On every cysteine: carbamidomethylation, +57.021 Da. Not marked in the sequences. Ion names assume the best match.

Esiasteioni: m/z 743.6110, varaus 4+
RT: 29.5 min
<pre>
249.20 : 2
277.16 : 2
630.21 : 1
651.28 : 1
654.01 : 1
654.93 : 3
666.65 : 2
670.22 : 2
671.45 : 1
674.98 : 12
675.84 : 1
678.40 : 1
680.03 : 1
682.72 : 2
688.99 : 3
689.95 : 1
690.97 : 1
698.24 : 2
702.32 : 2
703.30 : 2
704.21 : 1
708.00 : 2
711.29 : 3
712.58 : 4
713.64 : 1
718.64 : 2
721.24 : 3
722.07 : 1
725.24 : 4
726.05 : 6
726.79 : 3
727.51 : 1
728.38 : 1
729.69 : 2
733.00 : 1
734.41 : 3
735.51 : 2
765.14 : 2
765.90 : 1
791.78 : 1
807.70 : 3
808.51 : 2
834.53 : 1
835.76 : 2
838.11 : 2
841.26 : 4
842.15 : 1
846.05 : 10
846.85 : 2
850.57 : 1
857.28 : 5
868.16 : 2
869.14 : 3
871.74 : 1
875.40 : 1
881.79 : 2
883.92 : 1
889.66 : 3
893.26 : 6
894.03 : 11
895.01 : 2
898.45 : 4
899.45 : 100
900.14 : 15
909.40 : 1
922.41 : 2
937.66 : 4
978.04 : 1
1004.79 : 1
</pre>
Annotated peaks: nothing assigned
Interpretation: none found
Neutral mass: 2970.415 Da

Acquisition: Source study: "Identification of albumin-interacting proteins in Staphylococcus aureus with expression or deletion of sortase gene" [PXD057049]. Sample organism: Staphylococcus aureus. Sample conditions: genotype: wild type; treatment: albumin bait; extract: albumin pull-down. Enzymatic digestion was performed using trypsin. Precursors were fragmented using CID; instrument: LTQ Orbitrap Elite. MS2 resolution: low (0.5 m/z tolerance).